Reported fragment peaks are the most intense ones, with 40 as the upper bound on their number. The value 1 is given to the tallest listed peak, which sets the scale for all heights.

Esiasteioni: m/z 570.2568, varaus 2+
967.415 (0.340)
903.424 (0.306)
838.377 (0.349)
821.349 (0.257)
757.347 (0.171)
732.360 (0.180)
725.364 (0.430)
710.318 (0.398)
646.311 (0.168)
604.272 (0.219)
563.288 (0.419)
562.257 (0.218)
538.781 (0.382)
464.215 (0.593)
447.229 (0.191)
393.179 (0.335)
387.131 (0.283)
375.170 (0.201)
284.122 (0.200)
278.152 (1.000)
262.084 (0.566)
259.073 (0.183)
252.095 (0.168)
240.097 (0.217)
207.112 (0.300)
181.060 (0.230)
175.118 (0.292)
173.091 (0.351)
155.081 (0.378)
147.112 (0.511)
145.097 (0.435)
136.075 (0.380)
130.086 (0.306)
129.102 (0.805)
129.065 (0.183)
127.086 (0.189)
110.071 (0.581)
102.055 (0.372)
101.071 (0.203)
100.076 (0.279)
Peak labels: y1 at 147.112, y2 at 278.152, y3 at 393.179, y4 at 464.215, y5 at 563.288, y6 at 710.318, y7 at 838.377, y8 at 967.415, b2 at 173.091, y1-H2O at 129.102, y1-NH3 at 130.086, y3-H2O at 375.170, y7-NH3 at 821.349, y8-CH4SO at 903.424, b2-H2O at 155.081, b3-H2O at 284.122, a2 at 145.097, Q immonium at 101.071, E immonium at 102.055
Peptide call: ATEQM(+15.99)VADMK, 99%
Modifications: oxidation on M5 | Molecular formula: C45H78N12O18S2 | Precursor error: -0.7 ppm | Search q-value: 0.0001 | Protein: Iron(III) ABC transporter, periplasmic iron-compound-binding protein (VC_A0227, Q9KMU2) | Residues: 318-327 | Precursor neutral mass: 1138.499 Da | Residues whose order the peaks leave open: A1-T2

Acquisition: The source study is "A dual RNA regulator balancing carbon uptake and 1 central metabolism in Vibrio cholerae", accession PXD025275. The sample is from Vibrio cholerae O1 biovar El Tor str. N16961. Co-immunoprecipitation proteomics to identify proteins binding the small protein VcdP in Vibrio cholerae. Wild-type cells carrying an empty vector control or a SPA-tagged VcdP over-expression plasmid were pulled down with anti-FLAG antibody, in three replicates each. Anti-FLAG co-immunoprecipitation from mid-log LB cultures; SP3 cleanup, reduction, alkylation, trypsin digestion; nanoLC on Acclaim PepMap C18 (50 cm) coupled to Q Exactive Plus; Proteome Discoverer SequestHT search. Proteins were cut into peptides with trypsin. Fragmentation: HCD; instrument: Q Exactive Plus.